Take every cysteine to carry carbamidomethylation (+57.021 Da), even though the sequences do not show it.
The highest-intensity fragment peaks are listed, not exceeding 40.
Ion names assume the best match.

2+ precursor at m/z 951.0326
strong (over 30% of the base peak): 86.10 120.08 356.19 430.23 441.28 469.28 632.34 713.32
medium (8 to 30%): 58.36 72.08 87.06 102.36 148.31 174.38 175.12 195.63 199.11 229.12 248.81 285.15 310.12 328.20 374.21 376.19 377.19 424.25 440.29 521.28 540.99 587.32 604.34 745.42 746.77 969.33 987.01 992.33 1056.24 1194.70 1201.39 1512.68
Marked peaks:
ion	m/z
immonium V	72.08
immonium L/I	86.10
immonium N	87.06
y_1	175.12
b_3	285.15
a_4	328.20
b_4	356.19
a_5	441.28
b_5	469.28
a_6	604.34
b_6	632.34
b_7	745.42
Peptide candidates: {"GLNALYILSPQLSEVQR": 0.90}
Mods: none
Elemental formula: C85H141N23O26
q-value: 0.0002
Protein match: Dolichyl-diphosphooligosaccharide--protein glycosyltransferase subunit WBP1 (CNAG_04743, J9VVQ6)
Neutral mass: 1900.051 Da

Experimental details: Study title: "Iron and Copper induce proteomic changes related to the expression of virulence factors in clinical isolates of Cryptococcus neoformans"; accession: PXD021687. organism=Cryptococcus neoformans VNI. enzyme=trypsin. Measurements were performed with Q Exactive HF as the instrument.